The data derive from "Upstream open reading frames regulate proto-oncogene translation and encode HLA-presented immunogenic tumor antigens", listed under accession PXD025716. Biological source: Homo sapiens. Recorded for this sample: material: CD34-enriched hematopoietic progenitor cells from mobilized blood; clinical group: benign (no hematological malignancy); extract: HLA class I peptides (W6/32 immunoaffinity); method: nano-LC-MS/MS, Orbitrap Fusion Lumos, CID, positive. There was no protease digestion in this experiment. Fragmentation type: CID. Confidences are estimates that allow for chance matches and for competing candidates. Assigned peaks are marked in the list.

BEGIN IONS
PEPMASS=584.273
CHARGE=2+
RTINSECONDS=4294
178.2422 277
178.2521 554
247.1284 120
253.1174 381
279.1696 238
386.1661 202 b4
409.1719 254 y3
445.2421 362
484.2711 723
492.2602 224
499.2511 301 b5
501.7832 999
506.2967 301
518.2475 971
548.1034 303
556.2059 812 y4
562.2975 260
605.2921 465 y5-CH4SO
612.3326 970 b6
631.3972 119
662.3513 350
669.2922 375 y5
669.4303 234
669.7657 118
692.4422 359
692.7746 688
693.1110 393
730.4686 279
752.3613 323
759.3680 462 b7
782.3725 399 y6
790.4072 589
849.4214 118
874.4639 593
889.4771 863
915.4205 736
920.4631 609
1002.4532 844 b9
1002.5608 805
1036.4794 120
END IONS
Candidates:
1. GEAQLLM[Oxidation]NEF (99%)
Mods: oxidation on M7
Elemental formula: C50H78N12O18S
Matched intensity: 28%
Backbone bonds with an ion: 5 of 9
Stretches of unproven order: G1-Q4, N8-E9
Probably mixed in: KYQELQVLF/2 at m/z 584.32, with y2 279.1696, y4 506.2967, b5 662.3513, b6 790.4072, b7 889.4771, b8 1002.5608